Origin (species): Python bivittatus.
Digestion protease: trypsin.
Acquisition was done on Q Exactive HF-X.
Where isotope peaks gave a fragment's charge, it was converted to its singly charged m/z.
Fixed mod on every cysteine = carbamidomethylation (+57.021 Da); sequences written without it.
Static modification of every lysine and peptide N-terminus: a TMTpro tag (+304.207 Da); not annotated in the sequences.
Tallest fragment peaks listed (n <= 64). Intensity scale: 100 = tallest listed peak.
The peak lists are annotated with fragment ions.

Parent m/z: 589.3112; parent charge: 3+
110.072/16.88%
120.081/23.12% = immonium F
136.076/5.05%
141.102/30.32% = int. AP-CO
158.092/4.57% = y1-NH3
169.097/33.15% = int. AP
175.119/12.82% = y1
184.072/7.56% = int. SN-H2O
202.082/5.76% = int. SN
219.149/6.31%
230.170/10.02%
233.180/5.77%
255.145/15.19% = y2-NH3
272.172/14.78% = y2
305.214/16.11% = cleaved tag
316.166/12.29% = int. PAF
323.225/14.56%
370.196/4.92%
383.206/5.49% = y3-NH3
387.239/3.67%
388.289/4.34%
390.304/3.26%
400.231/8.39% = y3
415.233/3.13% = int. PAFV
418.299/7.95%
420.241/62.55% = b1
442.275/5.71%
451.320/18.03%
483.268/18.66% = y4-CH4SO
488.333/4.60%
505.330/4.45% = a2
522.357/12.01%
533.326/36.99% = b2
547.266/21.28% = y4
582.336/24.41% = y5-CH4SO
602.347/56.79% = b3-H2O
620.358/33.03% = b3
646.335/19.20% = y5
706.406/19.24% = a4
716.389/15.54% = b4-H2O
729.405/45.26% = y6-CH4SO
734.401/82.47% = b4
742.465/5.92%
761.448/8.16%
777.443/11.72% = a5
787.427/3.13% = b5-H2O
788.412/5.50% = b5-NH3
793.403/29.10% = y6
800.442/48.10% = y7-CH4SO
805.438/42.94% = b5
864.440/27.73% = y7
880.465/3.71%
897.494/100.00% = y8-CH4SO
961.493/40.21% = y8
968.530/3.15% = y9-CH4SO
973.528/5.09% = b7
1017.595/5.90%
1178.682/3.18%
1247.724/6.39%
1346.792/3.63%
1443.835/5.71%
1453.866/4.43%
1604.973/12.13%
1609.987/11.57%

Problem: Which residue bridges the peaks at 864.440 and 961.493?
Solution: The spacing of 97.053 matches proline (P), whose residue mass is 97.053.

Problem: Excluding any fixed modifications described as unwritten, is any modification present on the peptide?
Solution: Yes. What should be reported: oxidation on M10.

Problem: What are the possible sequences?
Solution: DLSNAPAFVM(ox)QPR - 0.99

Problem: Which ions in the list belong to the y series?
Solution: y1, y2, y3, y4, y5, y6, y7 and y8.